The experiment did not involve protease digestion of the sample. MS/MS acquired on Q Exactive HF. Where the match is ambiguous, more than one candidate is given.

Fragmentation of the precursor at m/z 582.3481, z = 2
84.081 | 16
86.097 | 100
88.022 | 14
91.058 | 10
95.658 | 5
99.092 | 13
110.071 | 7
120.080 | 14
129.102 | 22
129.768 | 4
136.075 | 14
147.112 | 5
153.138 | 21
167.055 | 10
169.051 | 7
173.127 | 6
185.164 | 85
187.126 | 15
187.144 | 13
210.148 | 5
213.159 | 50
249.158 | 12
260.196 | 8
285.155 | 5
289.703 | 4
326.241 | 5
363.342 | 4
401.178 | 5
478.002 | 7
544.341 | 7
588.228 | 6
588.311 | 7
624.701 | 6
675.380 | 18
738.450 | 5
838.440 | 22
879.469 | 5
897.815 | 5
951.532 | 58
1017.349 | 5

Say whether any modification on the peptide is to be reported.
No, none to report.

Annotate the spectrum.
147.11 is y1 +K, 260.20 is y2 +L, 544.34 is y5 +NGI, 675.38 is y6 +M, 838.44 is y7 +Y, 951.53 is y8 +L, 213.16 is b2 +IV, 326.24 is b3 +L, 129.10 is y1-H2O, 185.16 is a2, 285.16 is int NGI, 84.08 is imm. K-NH3, 86.10 is imm. L/I, 136.08 is imm. Y

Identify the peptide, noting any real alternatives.
IVLYMNGILK
Estimated probability: 99%

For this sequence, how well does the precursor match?
Error in ppm: +2.8 (calculated m/z 582.3465).

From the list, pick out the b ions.
b2 and b3.

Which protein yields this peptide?
Lymphocyte function-associated antigen 3 (CD58, P19256), residues 230 to 239.

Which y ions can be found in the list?
y1, y2, y5, y6, y7 and y8.